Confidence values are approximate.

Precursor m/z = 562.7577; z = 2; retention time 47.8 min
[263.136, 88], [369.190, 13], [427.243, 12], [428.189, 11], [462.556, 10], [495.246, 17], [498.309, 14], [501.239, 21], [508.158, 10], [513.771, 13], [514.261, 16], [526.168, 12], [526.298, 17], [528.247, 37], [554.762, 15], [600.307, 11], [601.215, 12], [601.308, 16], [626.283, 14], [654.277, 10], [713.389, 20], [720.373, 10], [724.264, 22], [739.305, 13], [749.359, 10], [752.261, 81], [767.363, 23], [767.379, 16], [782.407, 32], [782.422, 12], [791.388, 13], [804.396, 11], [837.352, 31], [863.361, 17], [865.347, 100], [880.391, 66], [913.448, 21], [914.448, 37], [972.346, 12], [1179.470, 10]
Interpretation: IMS(+79.97)IVDPNR
Reliability: confident
Theoretical neutral mass: 1123.5097 Da | Error: -7.9 ppm | Share of listed intensity explained: 26% | Bond coverage: 5 of 8 | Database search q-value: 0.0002 | Protein match: Alpha-actinin-1 (ACTN1, P12814) | Residues: 795-803 | Stretches of unproven order: I1-M2, P7-R9
Peak annotations:
[263.136, 88] ?, [369.190, 13] y3-NH3, [427.243, 12] ?, [428.189, 11] ?, [462.556, 10] ?, [495.246, 17] ?, [498.309, 14] ?, [501.239, 21] y4, [508.158, 10] ?, [513.771, 13] prec-H3PO4(2+), [514.261, 16] ?, [526.168, 12] ?, [526.298, 17] b5-H3PO4, [528.247, 37] ?, [554.762, 15] ?, [600.307, 11] y5, [601.215, 12] ?, [601.308, 16] ?, [626.283, 14] ?, [654.277, 10] ?, [713.389, 20] y6, [720.373, 10] ?, [724.264, 22] ?, [739.305, 13] b6, [749.359, 10] ?, [752.261, 81] ?, [767.363, 23] ?, [767.379, 16] ?, [782.407, 32] y7-H3PO4, [782.422, 12] ?, [791.388, 13] ?, [804.396, 11] ?, [837.352, 31] ?, [863.361, 17] y7-NH3, [865.347, 100] ?, [880.391, 66] y7, [913.448, 21] y8-H3PO4, [914.448, 37] ?, [972.346, 12] ?, [1179.470, 10] ?

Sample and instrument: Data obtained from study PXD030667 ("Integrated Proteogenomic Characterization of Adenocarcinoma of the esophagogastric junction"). Sample source (organism): Homo sapiens. Enzyme used for proteolysis: trypsin. Run on autoflex.